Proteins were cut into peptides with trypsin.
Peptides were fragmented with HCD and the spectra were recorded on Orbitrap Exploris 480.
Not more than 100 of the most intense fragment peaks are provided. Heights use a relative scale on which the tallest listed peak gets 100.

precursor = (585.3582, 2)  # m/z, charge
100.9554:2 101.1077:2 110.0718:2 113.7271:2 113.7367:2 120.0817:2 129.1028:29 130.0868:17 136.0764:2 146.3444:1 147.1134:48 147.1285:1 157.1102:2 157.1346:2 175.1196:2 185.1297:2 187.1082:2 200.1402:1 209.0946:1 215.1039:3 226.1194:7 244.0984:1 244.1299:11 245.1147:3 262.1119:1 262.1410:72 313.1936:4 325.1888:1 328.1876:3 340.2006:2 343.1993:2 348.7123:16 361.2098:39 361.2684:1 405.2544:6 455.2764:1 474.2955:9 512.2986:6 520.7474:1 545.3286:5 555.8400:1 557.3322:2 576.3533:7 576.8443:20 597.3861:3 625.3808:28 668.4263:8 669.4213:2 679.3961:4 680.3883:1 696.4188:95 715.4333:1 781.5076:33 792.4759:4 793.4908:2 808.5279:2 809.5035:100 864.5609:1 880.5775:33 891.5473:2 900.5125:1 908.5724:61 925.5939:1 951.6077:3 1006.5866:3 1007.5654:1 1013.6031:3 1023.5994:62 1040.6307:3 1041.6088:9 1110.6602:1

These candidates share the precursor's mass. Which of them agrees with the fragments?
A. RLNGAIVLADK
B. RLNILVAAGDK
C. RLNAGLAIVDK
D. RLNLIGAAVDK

RLNAGLAIVDK, option C.

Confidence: 99%
Ion assignments: 147.1134 (y1), 262.1410 (y2), 361.2098 (y3), 474.2955 (y4), 545.3286 (y5), 715.4333 (y7), 900.5125 (y9), 1013.6031 (y10), 455.2764 (b4), 512.2986 (b5), 625.3808 (b6), 313.1936 (b6²⁺), 696.4188 (b7), 348.7123 (b7²⁺), 809.5035 (b8), 405.2544 (b8²⁺), 908.5724 (b9), 1023.5994 (b10), 129.1028 (y1-H2O), 130.0868 (y1-NH3), 244.1299 (y2-H2O), 245.1147 (y2-NH3), 343.1993 (y3-H2O), 679.3961 (b7-NH3), 340.2006 (b7-NH3²⁺), 792.4759 (b8-NH3), 891.5473 (b9-NH3), 597.3861 (a6), 668.4263 (a7), 781.5076 (a8), 880.5775 (a9), 576.3533 (p-H2O²⁺), 576.8443 (p-NH3²⁺), 157.1346 (int. LA-CO), 185.1297 (int. LA), 187.1082 (int. VD-CO), 215.1039 (int. VD), 328.1876 (int. IVD), 101.1077 (imm. K)